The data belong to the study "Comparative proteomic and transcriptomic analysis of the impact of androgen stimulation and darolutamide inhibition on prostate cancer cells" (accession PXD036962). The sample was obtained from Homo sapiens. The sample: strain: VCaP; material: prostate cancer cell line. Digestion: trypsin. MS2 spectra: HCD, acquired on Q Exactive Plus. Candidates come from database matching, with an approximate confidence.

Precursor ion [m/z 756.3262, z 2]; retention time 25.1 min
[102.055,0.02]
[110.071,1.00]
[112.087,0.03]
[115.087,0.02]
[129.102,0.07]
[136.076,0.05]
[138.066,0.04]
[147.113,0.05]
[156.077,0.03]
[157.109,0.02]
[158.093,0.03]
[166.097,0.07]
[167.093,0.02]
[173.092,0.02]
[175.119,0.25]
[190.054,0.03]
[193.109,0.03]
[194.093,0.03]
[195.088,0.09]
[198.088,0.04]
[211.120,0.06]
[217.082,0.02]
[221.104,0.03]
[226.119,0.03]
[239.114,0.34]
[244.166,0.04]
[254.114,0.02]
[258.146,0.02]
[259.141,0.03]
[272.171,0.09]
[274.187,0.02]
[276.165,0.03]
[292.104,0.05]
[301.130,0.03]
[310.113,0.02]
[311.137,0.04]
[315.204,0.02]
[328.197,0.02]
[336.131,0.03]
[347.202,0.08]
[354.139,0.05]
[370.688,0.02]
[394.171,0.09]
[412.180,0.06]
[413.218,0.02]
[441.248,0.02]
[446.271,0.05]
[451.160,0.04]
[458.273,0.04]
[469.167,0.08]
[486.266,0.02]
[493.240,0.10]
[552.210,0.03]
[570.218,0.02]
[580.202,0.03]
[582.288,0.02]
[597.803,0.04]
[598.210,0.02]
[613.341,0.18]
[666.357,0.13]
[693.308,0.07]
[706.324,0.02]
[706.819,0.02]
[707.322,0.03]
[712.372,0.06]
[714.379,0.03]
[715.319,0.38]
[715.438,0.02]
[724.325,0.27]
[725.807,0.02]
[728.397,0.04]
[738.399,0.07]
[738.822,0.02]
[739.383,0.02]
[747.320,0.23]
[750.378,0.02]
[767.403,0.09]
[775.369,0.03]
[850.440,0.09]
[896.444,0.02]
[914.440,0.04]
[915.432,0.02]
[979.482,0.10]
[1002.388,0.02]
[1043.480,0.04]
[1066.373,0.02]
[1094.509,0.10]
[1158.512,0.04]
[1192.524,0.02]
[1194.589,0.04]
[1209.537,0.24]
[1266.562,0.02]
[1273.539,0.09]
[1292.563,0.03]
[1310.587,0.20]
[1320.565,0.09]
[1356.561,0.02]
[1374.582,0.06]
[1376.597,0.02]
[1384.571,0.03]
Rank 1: HTDDEM[Oxidation]TGYVATR
Posterior probability: 99%
Elemental formula: C61H94N18O25S
Backbone bonds with an ion: 11 of 12
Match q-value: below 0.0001
Protein match: Mitogen-activated protein kinase 14 (MAPK14, Q16539)
Observed mass: 1510.638 Da
Fragment assignments: 110.071 immonium H, 239.114 b2+, 724.325 precursor-CH4SO++, 175.119 y1+, 1209.537 y11-CH4SO+, 747.320 precursor-H2O++, 1310.587 y12-CH4SO+, 666.357 y6+, 979.482 y9-CH4SO+, 1094.509 y10-CH4SO+, 850.440 y8-CH4SO+, 1273.539 y11+, 767.403 y7+, 347.202 y3+, 469.167 b4+, 211.120 a2+, 1374.582 y12+, 354.139 b3+, 446.271 y4+, 136.076 immonium Y, 1043.480 y9+, 914.440 y8+, 1158.512 y10+, 451.160 b4-H2O+, 158.093 y1-NH3+, 221.104 b2-H2O+, 276.165 y2+, 112.087 immonium R-NH3, 336.131 b3-H2O+, 259.141 y2-NH3+, 580.202 b5-H2O+, 1066.373 b9+, 173.092 internal-AT, 598.210 b5+, 1356.561 y12-H2O+, 217.082 internal-TD, 570.218 a5+, 102.055 immonium E, 157.109 y1-H2O+, 750.378 y7-NH3+